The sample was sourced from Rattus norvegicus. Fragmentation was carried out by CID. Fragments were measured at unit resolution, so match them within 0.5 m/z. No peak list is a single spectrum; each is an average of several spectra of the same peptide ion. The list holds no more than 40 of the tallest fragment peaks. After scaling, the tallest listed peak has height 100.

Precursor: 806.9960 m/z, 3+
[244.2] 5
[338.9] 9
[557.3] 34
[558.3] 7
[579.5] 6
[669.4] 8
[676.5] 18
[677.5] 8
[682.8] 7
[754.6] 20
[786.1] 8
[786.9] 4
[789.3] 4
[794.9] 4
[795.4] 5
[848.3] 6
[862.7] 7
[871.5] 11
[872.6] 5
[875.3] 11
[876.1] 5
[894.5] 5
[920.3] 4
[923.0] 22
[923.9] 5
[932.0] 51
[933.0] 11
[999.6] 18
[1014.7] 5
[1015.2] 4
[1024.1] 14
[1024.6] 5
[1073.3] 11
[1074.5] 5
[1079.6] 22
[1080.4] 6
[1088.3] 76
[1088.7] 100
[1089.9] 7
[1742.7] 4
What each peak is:
m/z 244.2: y2 +PK
m/z 557.3: y5 +PSE
m/z 848.3: y8 +GSM(ox)
m/z 1073.3: y18++
m/z 786.1: b13++
m/z 932.0: b16++ +GSM(ox)
m/z 1024.1: b18++ +PS
m/z 1088.7: b19++ +E
m/z 923.0: b16-H2O++
m/z 1079.6: b19-H2O++
m/z 558.3: y5 M+1
Top hit: DSAQKDDM(ox)IFEDC(cam)GSM(ox)PSEPK (highly likely)
Modified residues: oxidation on M8, carbamidomethylation on C13 and oxidation on M16 | Molecular formula: C97H151N25O41S3 | Bond coverage: 5 of 20 | Protein match: Sodium/potassium-transporting ATPase subunit beta-1 (Atp1b1, P07340) | Taxon: Rattus norvegicus